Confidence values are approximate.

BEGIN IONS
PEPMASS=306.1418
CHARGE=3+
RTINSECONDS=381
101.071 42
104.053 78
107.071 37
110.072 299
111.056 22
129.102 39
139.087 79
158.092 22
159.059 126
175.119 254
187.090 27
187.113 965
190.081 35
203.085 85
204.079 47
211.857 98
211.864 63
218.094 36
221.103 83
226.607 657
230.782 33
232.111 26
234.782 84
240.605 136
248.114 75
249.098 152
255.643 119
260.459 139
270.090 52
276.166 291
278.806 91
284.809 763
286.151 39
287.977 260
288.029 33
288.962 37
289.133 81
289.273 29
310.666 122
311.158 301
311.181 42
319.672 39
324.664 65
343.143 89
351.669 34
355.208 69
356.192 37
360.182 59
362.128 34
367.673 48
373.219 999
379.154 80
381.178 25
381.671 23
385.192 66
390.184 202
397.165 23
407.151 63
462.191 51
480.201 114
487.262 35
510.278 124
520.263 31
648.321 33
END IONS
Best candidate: M[Oxidation]MQHPTR, probability 0.95
Explained intensity: 58%; Backbone bonds with an ion: 6 of 6; Protein: E3 ubiquitin-protein ligase Arkadia (RNF111, Q6ZNA4); Residues: 761-767; Taxon: Homo sapiens; Neutral mass: 915.404 Da
Peak annotations: 101.071 immonium Q; 104.053 immonium M; 110.072 immonium H; 158.092 y1-NH3; 175.119 y1; 187.113 y3++; 255.643 y4++; 276.166 y2; 284.809 prec-CH4SO+++; 310.666 y5-H2O++; 311.158 y5-NH3++; 319.672 y5++; 343.143 b3-CH4SO; 355.208 y3-H2O; 356.192 y3-NH3; 373.219 y3; 385.192 y6++; 397.165 MQH internal; 480.201 b4-CH4SO; 510.278 y4

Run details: The sample under study is from Homo sapiens. Experimental condition: strain: U2OS; material: cells; extract: SUMO-modified peptides enriched; method: Q Exactive HF, fractionated; fraction: fraction 4. Proteolysis: trypsin. Fragmentation mode: HCD.